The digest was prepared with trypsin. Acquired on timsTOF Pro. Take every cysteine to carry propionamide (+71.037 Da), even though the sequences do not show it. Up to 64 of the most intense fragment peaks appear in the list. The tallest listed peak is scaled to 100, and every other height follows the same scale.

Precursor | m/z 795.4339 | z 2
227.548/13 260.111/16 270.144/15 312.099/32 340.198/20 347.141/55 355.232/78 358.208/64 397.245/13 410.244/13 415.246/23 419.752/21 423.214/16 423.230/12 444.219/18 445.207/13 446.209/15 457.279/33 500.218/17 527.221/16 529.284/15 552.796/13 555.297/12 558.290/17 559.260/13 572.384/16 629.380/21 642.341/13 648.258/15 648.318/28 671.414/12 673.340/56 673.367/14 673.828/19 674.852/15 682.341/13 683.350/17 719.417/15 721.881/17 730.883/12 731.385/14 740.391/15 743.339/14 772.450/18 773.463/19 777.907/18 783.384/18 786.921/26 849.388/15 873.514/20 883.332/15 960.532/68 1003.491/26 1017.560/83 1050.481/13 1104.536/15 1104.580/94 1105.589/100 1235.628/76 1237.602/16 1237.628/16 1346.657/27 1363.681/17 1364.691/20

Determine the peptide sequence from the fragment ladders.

Precursor neutral mass is 1588.853 Da (m/z 795.4339, charge state 2+).

y ions, from the C-terminus, starting at water plus a proton (19.018):
y? 358.208: +339.190 = residues not identified by this step
y? 457.279: +99.071 = V
y? 671.414: +214.135 = a gap (could be L/I + T, in either order)
y? 772.450: +101.036 = T
y? 873.514: +101.064 = T
y? 960.532: +87.018 = S
y? 1017.560: +57.028 = G
y? 1104.580: +87.020 = S
y? 1235.628: +131.048 = M
y? 1363.681: +128.053 = Q
Delta (MH+ - last y): 226.18 = perhaps L/I + L/I

The steps fix {226.18}QMSGSTT{214.135}V{339.190}, where a mass stands for residues that they leave open.

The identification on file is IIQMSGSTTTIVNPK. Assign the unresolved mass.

II accounts for the 226.18 gap (calc. 226.168).
TI accounts for the 214.135 gap (calc. 214.132).
NPK accounts for the 339.190 gap (calc. 339.191).
Its calculated mass is 1588.849 Da, and the precursor gives 1588.853.

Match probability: 0.99
Matched peaks:
m/z 340.198: y(3)-18
m/z 355.232: b(3)
m/z 358.208: y(3)
m/z 457.279: y(4)
m/z 552.796: y(11)^2
m/z 555.297: b(5)-18
m/z 671.414: y(6)
m/z 673.340: y(13)-18^2
m/z 673.828: y(13)-17^2
m/z 682.341: y(13)^2
m/z 772.450: y(7)
m/z 786.921: p-17^2
m/z 873.514: y(8)
m/z 960.532: y(9)
m/z 1003.491: b(10)-17
m/z 1017.560: y(10)
m/z 1104.580: y(11)
m/z 1105.589: y(11) isotope
m/z 1235.628: y(12)
m/z 1346.657: y(13)-17
m/z 1363.681: y(13)
m/z 1364.691: y(13) isotope